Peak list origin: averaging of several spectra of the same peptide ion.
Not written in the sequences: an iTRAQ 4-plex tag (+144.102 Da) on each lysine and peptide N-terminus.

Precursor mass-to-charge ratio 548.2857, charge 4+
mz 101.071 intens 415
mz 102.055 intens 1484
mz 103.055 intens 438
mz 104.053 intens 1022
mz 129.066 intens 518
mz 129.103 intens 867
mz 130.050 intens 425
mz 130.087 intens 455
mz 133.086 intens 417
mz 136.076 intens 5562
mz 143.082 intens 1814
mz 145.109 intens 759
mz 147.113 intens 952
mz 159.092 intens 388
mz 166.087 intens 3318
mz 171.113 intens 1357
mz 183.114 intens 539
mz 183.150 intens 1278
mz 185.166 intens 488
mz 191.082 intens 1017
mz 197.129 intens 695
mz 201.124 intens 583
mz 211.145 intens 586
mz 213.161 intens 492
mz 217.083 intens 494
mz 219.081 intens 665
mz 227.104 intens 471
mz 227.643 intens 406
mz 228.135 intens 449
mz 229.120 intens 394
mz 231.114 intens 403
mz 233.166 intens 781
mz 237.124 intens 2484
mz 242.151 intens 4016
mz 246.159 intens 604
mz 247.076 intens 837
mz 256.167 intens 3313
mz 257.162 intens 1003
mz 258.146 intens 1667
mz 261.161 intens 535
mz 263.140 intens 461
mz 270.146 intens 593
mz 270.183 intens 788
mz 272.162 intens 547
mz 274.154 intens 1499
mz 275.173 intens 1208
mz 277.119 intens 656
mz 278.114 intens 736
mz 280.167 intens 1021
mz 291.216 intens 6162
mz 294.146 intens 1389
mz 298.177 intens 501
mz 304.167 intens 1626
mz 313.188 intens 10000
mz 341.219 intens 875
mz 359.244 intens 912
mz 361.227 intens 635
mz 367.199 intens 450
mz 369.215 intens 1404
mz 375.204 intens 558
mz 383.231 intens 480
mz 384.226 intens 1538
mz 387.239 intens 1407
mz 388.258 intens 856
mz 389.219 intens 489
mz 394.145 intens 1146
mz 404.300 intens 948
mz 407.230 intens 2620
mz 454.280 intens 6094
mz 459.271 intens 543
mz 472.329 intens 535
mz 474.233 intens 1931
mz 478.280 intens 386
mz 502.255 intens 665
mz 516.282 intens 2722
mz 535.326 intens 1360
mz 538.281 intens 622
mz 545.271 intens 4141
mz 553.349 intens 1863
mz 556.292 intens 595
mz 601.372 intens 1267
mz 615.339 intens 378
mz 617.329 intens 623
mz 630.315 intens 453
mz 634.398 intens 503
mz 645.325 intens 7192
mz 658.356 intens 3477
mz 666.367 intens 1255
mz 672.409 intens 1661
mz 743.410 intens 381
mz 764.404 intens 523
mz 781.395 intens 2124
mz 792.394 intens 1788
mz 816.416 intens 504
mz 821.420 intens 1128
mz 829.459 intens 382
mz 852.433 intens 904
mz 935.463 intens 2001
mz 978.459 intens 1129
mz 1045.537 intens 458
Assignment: DVDALYNPLSEFEVYK
Conf.: confident, 99%
PTMs: only the fixed ones
Monoisotopic mass: 2189.1136 Da
Intensity explained: 28%
Order taken from the database: D1-D3, P8-L9, S10-E11, F12-E13
What each peak is:
291.216 → y1
454.280 → y2
227.643 → y2²⁺
553.349 → y3
829.459 → y5
1045.537 → y7
474.233 → b3
545.271 → b4
658.356 → b5
821.420 → b6
935.463 → b7
280.167 → int. PLS-H2O
298.177 → int. PLS
102.055 → immonium E
136.076 → immonium Y
145.109 → intact tag

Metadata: Sampled organism(s): Plasmodium falciparum. MS/MS fragmentation: HCD.